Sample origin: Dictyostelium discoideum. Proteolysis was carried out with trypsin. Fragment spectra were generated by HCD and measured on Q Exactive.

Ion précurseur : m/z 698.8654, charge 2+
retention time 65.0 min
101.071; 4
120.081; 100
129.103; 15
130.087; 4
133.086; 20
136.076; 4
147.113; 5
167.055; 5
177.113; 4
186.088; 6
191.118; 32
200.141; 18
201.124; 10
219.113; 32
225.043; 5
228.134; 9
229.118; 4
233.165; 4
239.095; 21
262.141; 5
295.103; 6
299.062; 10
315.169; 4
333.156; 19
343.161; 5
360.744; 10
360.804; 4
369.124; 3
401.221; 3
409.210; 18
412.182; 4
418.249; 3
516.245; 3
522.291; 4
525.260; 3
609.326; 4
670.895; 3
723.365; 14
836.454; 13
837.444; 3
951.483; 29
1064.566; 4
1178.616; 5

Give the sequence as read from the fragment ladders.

Taking the precursor at m/z 698.8654 with its charge of 2+, we get a neutral mass of 1395.716 Da.

y series, C-terminal end first, starting from the mass of water plus a proton (19.018):
y1 147.113: +128.095 = K
y2 262.141: +115.028 = D
y3 409.210: +147.069 = F
y4 522.291: +113.081 = L/I
y5 609.326: +87.035 = S
y6 723.365: +114.039 = N
y7 836.454: +113.089 = L/I
y8 951.483: +115.029 = D
y9 1064.566: +113.083 = L/I
y10 1178.616: +114.050 = N
From: last y ion; to: whole peptide (MH+); difference: 218.11 = possibly A + F (order not shown)

The b ladder begins at 1.007 (a proton) and is read from the N-terminus:
b2 219.113: +218.106 = possibly A + F (order not shown)
b3 333.156: +114.043 = N

Putting the steps together: <gap 218.106>NLDLNSLFDK. This is not a full sequence. Leu and Ile weigh the same, so both are written L.

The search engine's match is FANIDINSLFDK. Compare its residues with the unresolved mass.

FA weighs 218.106, for the gap of 218.106.
Its calculated mass is 1395.703 Da, and the precursor gives 1395.716.

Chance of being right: 99%
Assigned peaks:
y1 147.113
y2 262.141
y3 409.210
y4 522.291
y5 609.326
y6 723.365
y7 836.454
y8 951.483
y9 1064.566
y10 1178.616
b2 219.113
b3 333.156
y1-18 129.103
y1-17 130.087
a2 191.118
AN internal 186.088
NI-28 internal 200.141
SL internal 201.124
NI internal 228.134
ID internal 229.118
INS internal 315.169
NID internal 343.161
F immonium 120.081